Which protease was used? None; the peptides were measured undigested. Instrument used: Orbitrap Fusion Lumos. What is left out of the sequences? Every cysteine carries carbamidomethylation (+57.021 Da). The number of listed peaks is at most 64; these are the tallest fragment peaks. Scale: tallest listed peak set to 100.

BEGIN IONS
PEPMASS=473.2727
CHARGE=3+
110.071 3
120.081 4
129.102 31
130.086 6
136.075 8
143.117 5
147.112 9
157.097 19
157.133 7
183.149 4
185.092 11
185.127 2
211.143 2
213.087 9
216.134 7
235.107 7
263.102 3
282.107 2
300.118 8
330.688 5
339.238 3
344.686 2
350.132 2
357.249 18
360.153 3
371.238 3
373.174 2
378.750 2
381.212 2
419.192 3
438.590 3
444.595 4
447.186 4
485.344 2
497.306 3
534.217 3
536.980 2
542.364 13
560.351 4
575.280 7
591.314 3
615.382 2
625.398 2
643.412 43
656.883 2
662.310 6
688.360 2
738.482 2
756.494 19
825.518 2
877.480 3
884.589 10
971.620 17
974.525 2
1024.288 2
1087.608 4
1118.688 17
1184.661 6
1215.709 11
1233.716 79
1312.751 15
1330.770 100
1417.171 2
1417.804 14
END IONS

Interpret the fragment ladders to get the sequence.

The precursor ion at m/z 473.2727 carries charge 3+, so its neutral mass is 1416.796 Da.

y series, read from the C-terminus, beginning at water plus a proton (19.018):
y1 147.112: +128.094 = K
y3 357.249: +210.137 = a gap (could be L/I + P, in either order)
y4 485.344: +128.095 = K
y5 542.364: +57.020 = G
y6 643.412: +101.048 = T
y7 756.494: +113.082 = L/I
y8 884.589: +128.095 = K
y9 971.620: +87.031 = S
y10 1118.688: +147.068 = F
y11 1233.716: +115.028 = D
y12 1330.770: +97.054 = P
Spacing between the final y ion and MH+: 87.03 = S

For the b series, read from the N-terminus and start from a proton (1.007):
b2 185.092: +184.085 = a gap (could be P + S, in either order)
b3 300.118: +115.026 = D
b4 447.186: +147.068 = F
b5 534.217: +87.031 = S
b6 662.310: +128.093 = K

That gives SPDFSKLTGK[210.137]K; these steps do not settle the rest. L stands for leucine or isoleucine, which have the same mass.

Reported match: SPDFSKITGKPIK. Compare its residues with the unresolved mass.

210.137 Da is PI, whose residues add up to 210.137.
Peptide mass: 1416.798 Da (calculated).

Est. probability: 0.99
Assignments: 120.081 immonium F, 129.102 y1-H2O, 130.086 y1-NH3, 147.112 y1, 157.097 a2, 183.149 internal-PI-CO, 185.092 b2, 211.143 internal-PI, 213.087 internal-PD, 216.134 internal-SK, 235.107 internal-FS, 263.102 internal-DF, 282.107 b3-H2O, 300.118 b3, 339.238 y3-H2O, 350.132 internal-DFS, 357.249 y3, 360.153 internal-PDF, 378.750 y7²⁺, 419.192 a4, 447.186 b4, 485.344 y4, 534.217 b5, 542.364 y5, 575.280 internal-PDFSK, 625.398 y6-H2O, 643.412 y6, 656.883 y12-H2O²⁺, 662.310 b6, 688.360 internal-PDFSKI, 738.482 y7-H2O, 756.494 y7, 884.589 y8, 971.620 y9, 1118.688 y10, 1215.709 y11-H2O, 1233.716 y11, 1312.751 y12-H2O, 1330.770 y12, 1417.804 p